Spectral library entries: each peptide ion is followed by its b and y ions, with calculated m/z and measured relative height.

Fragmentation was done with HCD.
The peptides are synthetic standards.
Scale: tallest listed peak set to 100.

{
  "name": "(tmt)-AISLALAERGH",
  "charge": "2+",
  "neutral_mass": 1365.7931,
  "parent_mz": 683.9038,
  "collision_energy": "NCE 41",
  "masses": [156.077, 301.207, 685.445, 213.098, 414.291, 614.407, 501.323, 953.516, 798.529, 369.199, 577.858, 869.566, 1066.600, 753.400, 998.608, 866.484, 606.369],
  "heights": [100.00, 36.01, 28.00, 16.00, 14.00, 14.00, 13.00, 12.00, 11.00, 10.00, 7.00, 7.00, 7.00, 6.00, 4.00, 3.00, 2.00],
  "ann": ["y_1", "b_1", "b_5", "y_2", "b_2", "b_4", "b_3", "y_9", "b_6", "y_3", "b_9²⁺", "b_7", "y_10", "y_7", "b_8", "y_8", "b_10²⁺"]
}

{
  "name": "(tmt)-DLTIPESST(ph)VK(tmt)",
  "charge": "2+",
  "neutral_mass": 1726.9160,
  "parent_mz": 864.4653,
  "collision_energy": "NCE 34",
  "masses": [559.329, 672.413, 376.276, 345.197, 475.344, 458.281, 1056.518, 898.508, 985.540, 830.422],
  "heights": [100.00, 91.02, 54.00, 37.01, 36.01, 28.00, 10.00, 8.00, 5.00, 2.00],
  "ann": ["b_3", "b_4", "y_1", "b_1", "y_2", "b_2", "y_7", "b_6", "b_7", "y_5"]
}

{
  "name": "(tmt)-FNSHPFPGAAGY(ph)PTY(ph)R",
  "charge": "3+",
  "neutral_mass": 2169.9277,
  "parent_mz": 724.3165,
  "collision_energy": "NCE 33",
  "masses": [715.372, 606.728, 358.190, 480.250, 1212.449, 616.249, 578.314, 406.716, 916.300, 959.494, 1115.396, 987.337, 175.119, 592.806, 557.288, 728.789, 491.282, 628.325, 680.262, 1058.374, 656.835, 778.350, 859.279, 1456.570, 377.239, 418.149, 494.172, 812.425, 1359.517],
  "heights": [100.00, 83.98, 77.98, 58.01, 52.00, 28.00, 27.00, 22.00, 21.00, 20.00, 16.00, 15.00, 10.00, 10.00, 9.00, 8.00, 7.00, 7.00, 7.00, 7.00, 5.00, 4.00, 3.00, 3.00, 2.00, 2.00, 2.00, 2.00, 2.00],
  "ann": ["b_4", "y_10²⁺", "b_4²⁺", "b_6²⁺", "y_10", "y_4", "b_3", "b_5²⁺", "y_6", "b_6", "y_9", "y_7", "y_1", "b_9²⁺", "b_8²⁺", "y_12²⁺", "b_2", "b_10²⁺", "y_11²⁺", "y_8", "b_11²⁺", "b_12²⁺", "y_5", "y_12", "b_1", "y_2", "y_7²⁺", "b_5", "y_11"]
}

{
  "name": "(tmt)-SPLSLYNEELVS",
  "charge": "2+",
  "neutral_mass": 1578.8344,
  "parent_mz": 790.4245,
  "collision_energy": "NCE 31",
  "masses": [727.455, 890.518, 1262.647, 1004.561, 1263.647, 614.371, 527.339, 1133.604, 1375.731, 317.202, 205.118, 318.202],
  "heights": [100.00, 85.99, 62.99, 30.00, 28.00, 25.00, 18.99, 18.99, 16.00, 8.00, 4.00, 1.00],
  "ann": ["b_5", "b_6", "b_9", "b_7", "y_11", "b_4", "b_3", "b_8", "b_10", "b_1", "y_2", "y_3"]
}

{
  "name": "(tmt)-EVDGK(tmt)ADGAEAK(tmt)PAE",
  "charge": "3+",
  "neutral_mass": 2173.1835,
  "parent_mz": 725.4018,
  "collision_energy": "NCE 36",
  "masses": [587.329, 573.308, 801.449, 1001.547, 359.213, 715.880, 316.150, 673.408, 744.445, 751.399, 458.281, 651.359, 494.297, 529.816, 908.496, 615.840, 858.962, 873.488, 930.028, 1173.652, 219.098, 1116.573, 1187.611, 148.060, 630.330, 772.938],
  "heights": [100.00, 46.00, 36.01, 28.00, 18.01, 16.00, 14.00, 8.00, 8.00, 8.00, 7.00, 7.00, 6.00, 6.00, 6.00, 5.00, 5.00, 4.00, 3.00, 3.00, 2.00, 2.00, 2.00, 1.00, 1.00, 1.00],
  "ann": ["b_7²⁺", "b_3", "y_12²⁺", "y_8", "b_1", "b_10²⁺", "y_3", "y_4", "y_5", "b_11²⁺", "b_2", "b_9²⁺", "b_5²⁺", "b_6²⁺", "y_14²⁺", "b_8²⁺", "y_13²⁺", "y_6", "b_12²⁺", "b_7", "y_2", "y_9", "y_10", "y_1", "b_4", "y_11²⁺"]
}

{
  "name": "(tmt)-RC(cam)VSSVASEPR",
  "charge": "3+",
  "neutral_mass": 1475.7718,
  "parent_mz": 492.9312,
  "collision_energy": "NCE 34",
  "masses": [603.311, 272.172, 538.790, 495.274, 559.283, 175.119, 459.755, 488.246, 410.221, 745.384, 273.655, 366.705, 658.352, 401.214, 651.837, 832.416, 931.484, 819.434, 918.503, 989.540, 1076.572],
  "heights": [100.00, 93.02, 26.00, 21.00, 17.00, 13.00, 12.00, 10.00, 8.00, 5.00, 4.00, 4.00, 4.00, 3.00, 3.00, 2.00, 2.00, 1.00, 1.00, 1.00, 1.00],
  "ann": ["b_9²⁺", "y_2", "b_8²⁺", "b_7²⁺", "y_5", "y_1", "b_6²⁺", "y_4", "b_5²⁺", "y_7", "b_2²⁺", "b_4²⁺", "y_6", "y_3", "b_10²⁺", "y_8", "y_9", "b_5", "b_6", "b_7", "b_8"]
}

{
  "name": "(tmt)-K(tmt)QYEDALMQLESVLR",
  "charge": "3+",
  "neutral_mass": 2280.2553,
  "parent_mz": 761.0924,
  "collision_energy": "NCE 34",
  "masses": [561.813, 653.874, 597.332, 719.394, 783.424, 175.119, 474.303, 504.300, 358.247, 603.346, 716.430, 844.489, 975.529, 1159.650, 439.779, 904.487],
  "heights": [100.00, 53.32, 46.66, 26.66, 26.66, 20.00, 20.00, 20.00, 13.33, 13.33, 13.33, 13.33, 13.33, 13.33, 6.67, 6.67],
  "ann": ["b_5²⁺", "b_7²⁺", "b_6²⁺", "b_8²⁺", "b_9²⁺", "y_1", "y_4", "b_4²⁺", "b_2²⁺", "y_5", "y_6", "y_7", "y_8", "y_10", "b_3²⁺", "b_11²⁺"]
}

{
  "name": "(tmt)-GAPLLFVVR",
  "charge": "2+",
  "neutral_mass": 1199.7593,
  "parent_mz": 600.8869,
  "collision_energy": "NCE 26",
  "masses": [175.119, 1026.655, 828.518, 843.545, 358.229, 927.586, 681.450, 568.366, 914.582, 287.192],
  "heights": [100.00, 79.00, 54.98, 54.98, 49.00, 48.00, 33.01, 12.00, 9.00, 8.00],
  "ann": ["y_1", "b_8", "b_6", "y_7", "b_2", "b_7", "b_5", "b_4", "y_8", "b_1"]
}